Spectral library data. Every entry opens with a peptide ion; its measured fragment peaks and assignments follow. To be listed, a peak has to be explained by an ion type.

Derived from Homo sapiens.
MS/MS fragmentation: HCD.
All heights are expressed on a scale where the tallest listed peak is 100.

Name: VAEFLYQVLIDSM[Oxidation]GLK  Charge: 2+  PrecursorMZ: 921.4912
120.081 39 imm F
129.102 37 y1-H2O
136.076 21 imm Y
143.118 28 a2
147.113 23 y1
171.113 59 b2
199.181 25 internal LI-CO
201.087 24 internal AE
227.175 22 internal LI
249.123 25 internal EF-CO
261.159 27 internal FL
277.118 39 internal EF
300.155 69 b3
348.155 46 internal AEF
390.201 21 internal EFL
419.227 23 a4
447.222 27 b4
461.237 42 internal AEFL
487.286 28 y5-CH4SO
551.288 53 y5
560.307 26 b5
602.317 35 y6-CH4SO
666.310 72 y6
715.401 32 y7-CH4SO
779.396 60 y7
828.481 50 y8-CH4SO
892.481 100 y8
927.555 40 y9-CH4SO
991.547 70 y9
1102.590 30 y10-NH3
1119.606 60 y10
1218.675 50 y11-CH4SO
1282.671 99 y11
How sure: firm

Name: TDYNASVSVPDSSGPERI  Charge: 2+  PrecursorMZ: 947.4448
136.076 23 imm Y
186.088 4 internal NA
217.082 11 b2
278.114 12 internal YN
288.204 6 y2
349.151 5 internal YNA
380.146 6 b3
393.141 5 internal DYN
494.189 5 b4
497.274 4 y4-NH3
565.225 11 b5
571.320 6 y5
634.249 4 b6-H2O
652.260 4 b6
733.316 9 b7-H2O
745.385 40 y7
940.437 7 y9-NH3
957.465 100 y9
1056.533 9 y10
1143.564 42 y11
1242.632 20 y12
1329.667 35 y13
1400.698 10 y14
1514.757 8 y15
How sure: firm

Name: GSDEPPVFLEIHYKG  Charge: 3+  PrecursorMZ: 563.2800
110.072 56 imm H
117.066 40 a2
120.081 55 imm F
127.050 57 b2-H2O
136.076 28 imm Y
145.061 32 b2
169.134 97 internal PV-CO
197.128 43 internal PV
204.134 53 y2
217.082 30 internal DE-CO
242.077 100 b3-H2O
245.077 88 internal DE
251.151 16 internal IH
260.088 29 b3
292.166 28 internal YK
294.181 28 internal PPV
301.130 36 internal HY
344.197 19 internal PVF
367.198 38 y3
380.192 18 internal EIH
414.213 16 internal IHY
429.226 15 internal HYK
441.250 15 internal PPVF
504.256 28 y4
617.341 21 y5
683.378 36 internal PPVFLE
746.382 19 y6
859.466 17 y7
1006.533 31 y8
How sure: firm

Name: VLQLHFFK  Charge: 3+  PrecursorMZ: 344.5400
110.072 52 imm H
120.081 38 imm F
129.103 58 y1-H2O
130.086 40 y1-NH3
147.113 62 y1
185.165 81 a2
213.160 12 b2
214.155 16 internal LQ-CO
242.150 60 internal LQ
251.151 37 internal LH
257.140 20 internal HF-CO
285.135 42 internal HF
289.658 19 y4 2+
294.182 43 y2
379.209 14 internal QLH
398.219 53 internal LHF
401.719 96 y6-NH3 2+
441.250 82 y3
466.772 34 y7 2+
578.309 54 y4
691.393 100 y5
802.430 33 y6-NH3
819.453 28 y6
How sure: firm

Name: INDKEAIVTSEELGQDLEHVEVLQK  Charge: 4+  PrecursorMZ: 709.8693
110.071 44 imm H
129.102 65 y1-H2O
130.086 21 y1-NH3
147.112 41 y1
157.133 32 internal AI-CO
171.076 25 internal TS-H2O
173.128 27 internal VT-CO
185.128 19 internal AI
189.086 31 internal TS
201.122 32 internal VT
217.081 27 internal SE
242.149 21 internal LQ
257.160 20 y2-H2O
258.144 36 y2-NH3
259.091 20 internal EE
275.171 24 y2
346.123 25 internal SEE
388.254 30 y3
616.365 23 y5
671.334 49 b6
697.866 100 y12 2+
754.411 49 y13 2+
784.418 71 b7
818.926 26 y14 2+
852.492 27 y7
883.480 39 b8
926.966 20 y16 2+
927.468 25 y16 2+ isotope
977.489 20 y17 2+
981.537 17 y8
1394.721 20 y12
How sure: firm